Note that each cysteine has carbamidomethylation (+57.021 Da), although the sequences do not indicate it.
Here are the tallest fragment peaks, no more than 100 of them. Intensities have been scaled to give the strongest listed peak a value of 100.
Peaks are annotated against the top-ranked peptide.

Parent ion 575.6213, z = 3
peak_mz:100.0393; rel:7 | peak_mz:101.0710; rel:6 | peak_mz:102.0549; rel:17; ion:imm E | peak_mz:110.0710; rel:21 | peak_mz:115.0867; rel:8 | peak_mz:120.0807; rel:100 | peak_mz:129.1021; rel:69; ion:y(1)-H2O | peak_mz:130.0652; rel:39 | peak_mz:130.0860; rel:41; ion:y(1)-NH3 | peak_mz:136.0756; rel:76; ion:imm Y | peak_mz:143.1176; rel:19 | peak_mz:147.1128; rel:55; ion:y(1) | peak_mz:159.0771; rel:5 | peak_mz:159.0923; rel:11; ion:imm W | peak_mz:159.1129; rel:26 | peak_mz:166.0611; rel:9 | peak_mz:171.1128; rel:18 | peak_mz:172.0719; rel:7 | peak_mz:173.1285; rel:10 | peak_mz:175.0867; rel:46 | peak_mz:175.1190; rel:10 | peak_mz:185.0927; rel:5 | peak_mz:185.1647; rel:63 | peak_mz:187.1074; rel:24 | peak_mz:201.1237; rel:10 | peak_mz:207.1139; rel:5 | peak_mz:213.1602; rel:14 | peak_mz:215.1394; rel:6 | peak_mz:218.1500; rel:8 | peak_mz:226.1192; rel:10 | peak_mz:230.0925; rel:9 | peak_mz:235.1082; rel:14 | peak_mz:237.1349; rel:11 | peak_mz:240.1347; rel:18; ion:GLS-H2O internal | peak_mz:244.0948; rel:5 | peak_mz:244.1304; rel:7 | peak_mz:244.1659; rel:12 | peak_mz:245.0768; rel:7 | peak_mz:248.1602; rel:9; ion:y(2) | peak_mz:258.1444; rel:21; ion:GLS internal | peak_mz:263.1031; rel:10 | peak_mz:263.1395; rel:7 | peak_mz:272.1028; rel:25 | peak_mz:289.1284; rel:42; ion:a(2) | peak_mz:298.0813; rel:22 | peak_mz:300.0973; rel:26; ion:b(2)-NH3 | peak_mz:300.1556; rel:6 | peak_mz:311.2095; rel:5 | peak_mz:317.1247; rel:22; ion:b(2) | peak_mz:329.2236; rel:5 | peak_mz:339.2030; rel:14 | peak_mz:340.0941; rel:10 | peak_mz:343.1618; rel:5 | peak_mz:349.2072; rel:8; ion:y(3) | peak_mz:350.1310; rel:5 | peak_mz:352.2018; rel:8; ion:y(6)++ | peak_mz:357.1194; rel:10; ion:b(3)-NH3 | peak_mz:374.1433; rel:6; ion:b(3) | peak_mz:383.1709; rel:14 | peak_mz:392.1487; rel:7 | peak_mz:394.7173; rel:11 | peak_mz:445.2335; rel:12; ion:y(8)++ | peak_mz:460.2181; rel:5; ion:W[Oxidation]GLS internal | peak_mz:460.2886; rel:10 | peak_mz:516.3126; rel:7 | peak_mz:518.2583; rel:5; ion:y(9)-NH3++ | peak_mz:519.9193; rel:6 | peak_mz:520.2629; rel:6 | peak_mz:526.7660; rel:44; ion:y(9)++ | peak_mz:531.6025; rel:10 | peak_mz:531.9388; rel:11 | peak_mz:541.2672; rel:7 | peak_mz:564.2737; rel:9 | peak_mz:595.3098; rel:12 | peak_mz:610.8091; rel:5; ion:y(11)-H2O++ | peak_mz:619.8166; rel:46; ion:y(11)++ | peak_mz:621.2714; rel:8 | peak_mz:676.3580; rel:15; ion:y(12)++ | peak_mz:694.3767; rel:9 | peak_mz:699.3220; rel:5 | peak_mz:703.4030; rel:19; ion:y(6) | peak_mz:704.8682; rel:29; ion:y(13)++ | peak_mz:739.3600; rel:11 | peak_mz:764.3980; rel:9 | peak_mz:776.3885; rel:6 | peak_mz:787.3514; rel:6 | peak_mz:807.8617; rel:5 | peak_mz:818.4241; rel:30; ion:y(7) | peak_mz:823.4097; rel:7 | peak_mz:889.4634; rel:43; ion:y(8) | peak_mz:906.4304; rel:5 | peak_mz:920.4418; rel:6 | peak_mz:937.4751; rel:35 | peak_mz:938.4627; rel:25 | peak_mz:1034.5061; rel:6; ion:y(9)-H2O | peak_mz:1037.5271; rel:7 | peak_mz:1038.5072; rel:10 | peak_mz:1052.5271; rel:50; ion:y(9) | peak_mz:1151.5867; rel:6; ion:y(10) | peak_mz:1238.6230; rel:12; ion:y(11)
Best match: NW[Oxidation]GLSVYADKPETTK - leaning
Precursor neutral mass: 1723.842 Da

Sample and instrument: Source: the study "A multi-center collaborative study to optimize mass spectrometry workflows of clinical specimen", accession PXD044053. Sample origin: Homo sapiens. The protease here was trypsin. The data were collected using HCD fragmentation.